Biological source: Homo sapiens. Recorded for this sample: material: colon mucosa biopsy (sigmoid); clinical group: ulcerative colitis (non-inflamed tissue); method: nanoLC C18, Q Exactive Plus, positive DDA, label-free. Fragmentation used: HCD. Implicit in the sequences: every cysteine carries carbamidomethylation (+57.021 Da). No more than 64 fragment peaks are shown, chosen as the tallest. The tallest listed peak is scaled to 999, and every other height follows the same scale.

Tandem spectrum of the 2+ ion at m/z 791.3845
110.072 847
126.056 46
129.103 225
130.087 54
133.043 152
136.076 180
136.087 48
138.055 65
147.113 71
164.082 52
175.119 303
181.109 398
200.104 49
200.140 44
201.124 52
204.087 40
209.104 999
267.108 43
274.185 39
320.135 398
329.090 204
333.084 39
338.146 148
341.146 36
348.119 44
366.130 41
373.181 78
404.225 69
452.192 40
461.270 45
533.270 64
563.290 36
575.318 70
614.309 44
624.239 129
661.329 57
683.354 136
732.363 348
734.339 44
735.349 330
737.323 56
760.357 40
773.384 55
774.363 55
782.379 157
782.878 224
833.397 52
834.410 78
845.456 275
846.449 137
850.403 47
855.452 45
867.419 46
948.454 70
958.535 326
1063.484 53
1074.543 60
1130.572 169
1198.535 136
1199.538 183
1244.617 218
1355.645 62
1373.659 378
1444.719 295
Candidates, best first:
#1 HAENGDIIAQEQTR [99%]
Chemical formula: C64H104N22O25
Theoretical neutral mass: 1580.7543 Da
Error: +0.1 ppm
Bonds covered: 11 of 13
Taxon: Homo sapiens
Identified fragments: y1 175.119, y3 404.225, y4 533.270, y5 661.329, y6 732.363, y7 845.456, y8 958.535, y10 1130.572, y11 1244.617, y12 1373.659, y13 1444.719, b2 209.104, b3 338.146, b4 452.192, b6 624.239, b7 737.323, b8 850.403, y11-NH3++ 614.309, y12-H2O 1355.645, b3-H2O 320.135, a2 181.109, precursor-H2O++ 782.379, precursor-NH3++ 782.878, int(AQ) 200.104, imm(H) 110.072